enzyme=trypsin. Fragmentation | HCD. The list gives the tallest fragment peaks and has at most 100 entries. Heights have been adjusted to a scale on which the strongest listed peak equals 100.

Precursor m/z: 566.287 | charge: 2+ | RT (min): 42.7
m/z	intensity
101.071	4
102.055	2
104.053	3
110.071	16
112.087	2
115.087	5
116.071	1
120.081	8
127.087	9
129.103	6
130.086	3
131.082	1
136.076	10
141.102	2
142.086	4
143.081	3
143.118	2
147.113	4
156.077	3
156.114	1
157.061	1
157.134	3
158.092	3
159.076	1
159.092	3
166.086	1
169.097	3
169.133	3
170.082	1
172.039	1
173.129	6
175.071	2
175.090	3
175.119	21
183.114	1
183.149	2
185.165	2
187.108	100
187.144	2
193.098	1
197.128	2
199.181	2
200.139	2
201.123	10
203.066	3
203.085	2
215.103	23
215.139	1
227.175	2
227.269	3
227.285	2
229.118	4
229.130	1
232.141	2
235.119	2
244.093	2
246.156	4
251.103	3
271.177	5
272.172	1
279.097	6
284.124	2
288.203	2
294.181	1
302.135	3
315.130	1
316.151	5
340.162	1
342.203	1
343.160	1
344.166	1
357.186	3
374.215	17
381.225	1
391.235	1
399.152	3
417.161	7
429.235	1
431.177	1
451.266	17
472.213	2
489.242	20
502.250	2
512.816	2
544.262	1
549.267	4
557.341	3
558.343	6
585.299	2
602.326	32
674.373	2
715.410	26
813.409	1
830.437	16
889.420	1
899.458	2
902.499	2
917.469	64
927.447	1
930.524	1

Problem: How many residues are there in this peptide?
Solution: The peptide is 10 residues long.

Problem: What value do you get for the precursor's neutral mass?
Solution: Neutral mass = 2 × (m/z − 1.00728) = 1130.559 Da.

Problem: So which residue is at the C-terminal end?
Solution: Residue: arginine (R).

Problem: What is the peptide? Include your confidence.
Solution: DVSDLLDQAR 99%

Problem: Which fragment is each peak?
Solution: Q immonium (101.071) | R-NH3 immonium (112.087) | y(1)-NH3 (158.092) | int SD-CO (175.071) | y(1) (175.119) | a(2) (187.108) | int LL-CO (199.181) | int DL-CO (201.123) | int SD (203.066) | b(2) (215.103) | int LL (227.175) | int DL (229.118) | y(2)-NH3 (229.130) | int DQ (244.093) | y(2) (246.156) | b(3)-H2O (284.124) | b(3) (302.135) | int DQA (315.130) | int SDL (316.151) | int DLL (342.203) | y(3)-NH3 (357.186) | y(3) (374.215) | b(4)-H2O (399.152) | b(4) (417.161) | int SDLL (429.235) | y(4)-NH3 (472.213) | y(4) (489.242) | y(5)-NH3 (585.299) | y(5) (602.326) | y(6) (715.410) | y(7)-NH3 (813.409) | y(7) (830.437) | y(8)-H2O (899.458) | y(8) (917.469)

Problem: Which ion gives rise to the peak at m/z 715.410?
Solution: The peak at m/z 715.410 belongs to y(6), i.e. the last 6 residues (LLDQAR), charge 1+.

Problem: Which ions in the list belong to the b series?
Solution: b2, b3 and b4.